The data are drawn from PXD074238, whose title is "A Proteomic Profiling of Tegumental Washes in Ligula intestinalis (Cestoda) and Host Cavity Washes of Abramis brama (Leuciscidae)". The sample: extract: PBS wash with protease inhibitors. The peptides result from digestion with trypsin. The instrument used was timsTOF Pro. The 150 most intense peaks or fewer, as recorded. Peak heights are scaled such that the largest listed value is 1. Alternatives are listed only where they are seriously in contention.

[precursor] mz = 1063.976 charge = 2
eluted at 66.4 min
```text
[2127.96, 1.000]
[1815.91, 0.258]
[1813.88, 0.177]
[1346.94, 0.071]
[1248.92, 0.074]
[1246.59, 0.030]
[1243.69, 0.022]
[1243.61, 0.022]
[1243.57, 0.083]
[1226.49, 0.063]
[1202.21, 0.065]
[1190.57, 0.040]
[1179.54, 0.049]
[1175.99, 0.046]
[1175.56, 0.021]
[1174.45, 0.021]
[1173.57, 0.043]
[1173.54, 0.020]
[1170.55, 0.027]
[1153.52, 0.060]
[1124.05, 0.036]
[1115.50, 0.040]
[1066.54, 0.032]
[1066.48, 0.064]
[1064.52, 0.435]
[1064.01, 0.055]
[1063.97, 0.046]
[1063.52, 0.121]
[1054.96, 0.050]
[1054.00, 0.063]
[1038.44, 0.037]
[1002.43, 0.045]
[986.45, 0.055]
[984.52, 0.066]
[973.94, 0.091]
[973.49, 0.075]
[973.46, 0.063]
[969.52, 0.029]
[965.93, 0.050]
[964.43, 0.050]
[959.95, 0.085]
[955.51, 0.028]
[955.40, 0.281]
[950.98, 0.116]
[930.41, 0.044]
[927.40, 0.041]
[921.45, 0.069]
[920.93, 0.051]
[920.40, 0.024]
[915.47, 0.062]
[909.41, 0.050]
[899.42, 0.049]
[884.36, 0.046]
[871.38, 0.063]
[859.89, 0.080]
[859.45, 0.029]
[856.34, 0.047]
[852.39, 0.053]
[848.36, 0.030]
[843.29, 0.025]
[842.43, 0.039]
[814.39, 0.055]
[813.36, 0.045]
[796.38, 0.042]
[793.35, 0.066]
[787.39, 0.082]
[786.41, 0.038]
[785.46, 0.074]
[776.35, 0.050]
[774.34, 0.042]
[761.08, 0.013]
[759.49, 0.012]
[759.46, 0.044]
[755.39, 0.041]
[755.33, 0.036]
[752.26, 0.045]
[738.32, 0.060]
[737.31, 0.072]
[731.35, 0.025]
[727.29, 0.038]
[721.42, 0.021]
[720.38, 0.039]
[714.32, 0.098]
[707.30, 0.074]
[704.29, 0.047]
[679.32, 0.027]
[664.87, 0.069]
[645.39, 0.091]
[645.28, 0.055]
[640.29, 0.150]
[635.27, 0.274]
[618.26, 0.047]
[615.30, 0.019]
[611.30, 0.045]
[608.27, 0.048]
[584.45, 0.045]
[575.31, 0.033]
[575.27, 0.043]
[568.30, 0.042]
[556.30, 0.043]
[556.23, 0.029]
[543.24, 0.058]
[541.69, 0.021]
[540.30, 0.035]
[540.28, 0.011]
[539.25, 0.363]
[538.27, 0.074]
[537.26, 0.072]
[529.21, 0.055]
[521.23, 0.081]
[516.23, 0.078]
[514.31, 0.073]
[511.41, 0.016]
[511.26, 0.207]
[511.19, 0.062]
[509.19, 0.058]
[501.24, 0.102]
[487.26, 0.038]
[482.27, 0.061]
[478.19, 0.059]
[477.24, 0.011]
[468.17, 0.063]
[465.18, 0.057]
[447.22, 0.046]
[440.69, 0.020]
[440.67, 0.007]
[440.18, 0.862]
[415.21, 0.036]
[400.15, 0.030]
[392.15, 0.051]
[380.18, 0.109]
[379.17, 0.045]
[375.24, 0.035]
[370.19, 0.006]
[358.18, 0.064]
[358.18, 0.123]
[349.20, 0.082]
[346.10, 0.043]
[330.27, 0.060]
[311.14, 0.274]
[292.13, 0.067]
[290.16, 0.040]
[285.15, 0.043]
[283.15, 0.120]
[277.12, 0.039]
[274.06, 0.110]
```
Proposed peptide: YFEVTDEAPYVHYLSMY
Probability correct: 0.75
Assigned peaks: a2 283.15, b2 311.14, y3 400.15, b3 440.18, int HYLS 501.24, b4-H2O 521.23, b4 539.25, b5 640.29, b6-H2O 737.31, b6-H2O isotope 738.32, b6 755.33, y6 813.36, b7 884.36, a8 927.40, b8 955.40, b16-H2O++ 964.43, precursor-H2O++ 1054.96, precursor++ 1063.97, y10 1243.57